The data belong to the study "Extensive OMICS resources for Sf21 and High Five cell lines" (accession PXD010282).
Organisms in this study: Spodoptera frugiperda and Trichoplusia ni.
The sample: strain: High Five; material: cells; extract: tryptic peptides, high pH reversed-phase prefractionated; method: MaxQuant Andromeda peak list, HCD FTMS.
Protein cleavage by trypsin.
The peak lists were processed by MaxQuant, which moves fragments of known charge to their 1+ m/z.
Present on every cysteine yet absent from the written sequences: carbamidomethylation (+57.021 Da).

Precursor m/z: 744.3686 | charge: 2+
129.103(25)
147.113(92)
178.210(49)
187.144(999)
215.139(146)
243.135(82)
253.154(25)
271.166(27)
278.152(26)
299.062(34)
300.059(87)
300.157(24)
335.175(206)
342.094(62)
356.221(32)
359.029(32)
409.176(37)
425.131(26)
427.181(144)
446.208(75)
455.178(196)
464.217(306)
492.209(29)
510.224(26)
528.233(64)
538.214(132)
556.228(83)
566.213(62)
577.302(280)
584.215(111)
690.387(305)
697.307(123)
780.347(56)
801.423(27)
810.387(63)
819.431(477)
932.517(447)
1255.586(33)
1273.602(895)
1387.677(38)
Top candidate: TLN[Ammonia-loss]DELEIIEGMK
ID confidence: 0.75
Peaks accounted for: 147.113 y1 +K | 278.152 y2 +M | 335.175 y3 +G | 464.217 y4 +E | 577.302 y5 +I | 690.387 y6 +I | 819.431 y7 +E | 932.517 y8 +L | 1273.602 y11 +N[Ammonia-loss]DE | 215.139 b2 +TL | 427.181 b4 +N[Ammonia-loss]D | 556.228 b5 +E | 129.103 y1-H2O | 446.208 y4-H2O | 801.423 y7-H2O | 1255.586 y11-H2O | 409.176 b4-H2O | 538.214 b5-H2O | 780.347 b7-H2O | 187.144 a2 | 528.233 a5 | 243.135 int(EL) | 300.157 int(IEG) | 342.094 int(N[Ammonia-loss]DE) | 356.221 int(LEI) | 455.178 int(LN[Ammonia-loss]DE)